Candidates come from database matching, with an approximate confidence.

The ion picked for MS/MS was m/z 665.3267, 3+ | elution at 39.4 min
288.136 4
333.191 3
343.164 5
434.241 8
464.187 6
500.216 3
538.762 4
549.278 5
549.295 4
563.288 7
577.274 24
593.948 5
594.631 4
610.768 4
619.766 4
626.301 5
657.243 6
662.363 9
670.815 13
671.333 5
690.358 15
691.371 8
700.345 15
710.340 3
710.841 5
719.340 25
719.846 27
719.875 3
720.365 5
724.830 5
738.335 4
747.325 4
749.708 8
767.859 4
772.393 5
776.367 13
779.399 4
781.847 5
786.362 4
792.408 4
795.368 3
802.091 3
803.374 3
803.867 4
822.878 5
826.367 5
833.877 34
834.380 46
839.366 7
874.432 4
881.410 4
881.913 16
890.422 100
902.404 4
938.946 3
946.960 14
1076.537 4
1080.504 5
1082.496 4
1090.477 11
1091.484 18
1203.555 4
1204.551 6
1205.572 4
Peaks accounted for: 288.136 = internal-TW, 333.191 = y2, 343.164 = internal-IDN, 434.241 = y3, 464.187 = internal-DNPH, 563.288 = y4, 593.948 = y15+++, 670.815 = y11++, 700.345 = y5, 710.340 = y12-H2O++, 710.841 = y12-NH3++, 719.340 = y12++, 719.846 = y12++ isotope, 767.859 = y13-NH3++, 776.367 = y13++, 822.878 = b15-NH3++, 833.877 = y14++, 834.380 = y14++ isotope, 881.410 = y15-H2O++, 881.913 = y15-NH3++, 890.422 = y15++, 902.404 = y7, 946.960 = y16++, 1090.477 = y9, 1203.555 = y10, 1204.551 = y10 isotope
Suggested sequence: TLIDNPHISTSDHETWK (secure, 99%)
Modifications: none
Elemental formula: C87H132N24O30
Calculated mass: 1992.9541 Da
Mass error: +2.1 ppm
Intensity explained: 64%
Bonds covered: 13 of 16
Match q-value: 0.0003
Neutral mass: 1992.958 Da

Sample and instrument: Organism: Adineta vaga. Sample details: material: whole animal soluble protein extract. Enzyme: trypsin. What were the spectra measured on? timsTOF Pro.